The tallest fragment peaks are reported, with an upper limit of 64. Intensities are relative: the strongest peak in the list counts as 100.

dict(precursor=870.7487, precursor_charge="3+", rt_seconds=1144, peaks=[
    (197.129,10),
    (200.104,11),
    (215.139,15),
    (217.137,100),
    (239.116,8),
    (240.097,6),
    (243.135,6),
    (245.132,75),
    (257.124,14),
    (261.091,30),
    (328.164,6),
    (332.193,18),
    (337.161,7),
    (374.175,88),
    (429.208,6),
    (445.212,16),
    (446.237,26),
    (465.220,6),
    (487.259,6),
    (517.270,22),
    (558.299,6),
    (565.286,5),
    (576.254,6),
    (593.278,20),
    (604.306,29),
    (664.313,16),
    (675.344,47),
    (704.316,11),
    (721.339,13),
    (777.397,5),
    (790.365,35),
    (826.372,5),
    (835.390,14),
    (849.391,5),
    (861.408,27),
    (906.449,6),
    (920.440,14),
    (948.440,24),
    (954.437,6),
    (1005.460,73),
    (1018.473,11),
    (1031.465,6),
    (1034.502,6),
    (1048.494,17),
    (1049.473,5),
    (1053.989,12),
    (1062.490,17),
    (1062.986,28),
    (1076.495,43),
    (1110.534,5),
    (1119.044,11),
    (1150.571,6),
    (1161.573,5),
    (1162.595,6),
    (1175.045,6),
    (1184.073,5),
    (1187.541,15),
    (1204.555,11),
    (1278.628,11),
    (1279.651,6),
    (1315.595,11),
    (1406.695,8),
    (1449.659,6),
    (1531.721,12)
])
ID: LMEIAQQQHAQQQAGSADASANNAK
Probability: 99%
Alternatives: n/a
PTMs: none
Formula: C105H172N36O40S
Monoisotopic mass: 2609.2252 Da
Precursor error: -0.4 ppm
Bond coverage: 18 of 24
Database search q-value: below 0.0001
Measured neutral mass: 2609.224 Da
Annotation:
a2: 217.137
b3: 374.175
b2: 245.132
y11: 1005.460
y7: 675.344
y12: 1076.495
y8: 790.365
ME internal: 261.091
y6: 604.306
y21^2+ isotope: 1062.986
y9: 861.408
y4: 446.237
y10: 948.440
y5: 517.270
y3: 332.193
y21^2+: 1062.490
MEIA internal: 445.212
EI-CO internal: 215.139
y13-NH3: 1187.541
QQ internal: 257.124
y21-NH3^2+: 1053.989
y16: 1531.721
y22^2+: 1119.044
b11: 1278.628
AQ internal: 200.104
y14-NH3: 1315.595
y13: 1204.555
y20-NH3^2+: 1018.473
b12: 1406.695
QHA internal: 337.161
b4: 487.259
b5: 558.299
y23-NH3^2+: 1175.045
y4-NH3: 429.208
EI internal: 243.135
AQQ internal: 328.164
QQHA internal: 465.220
b10: 1150.571
y19-NH3^2+: 954.437
y22-NH3^2+: 1110.534
y17-NH3^2+: 826.372

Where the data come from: The analysed material came from Salmonella enterica subsp. enterica serovar Cerro. Sample conditions: strain: Cerro 87; material: cell lysate pull-down; medium: LB; treatment: PT-modified DNA probe B12 pull-down. The proteins underwent trypsin digestion. Instrument | Q Exactive.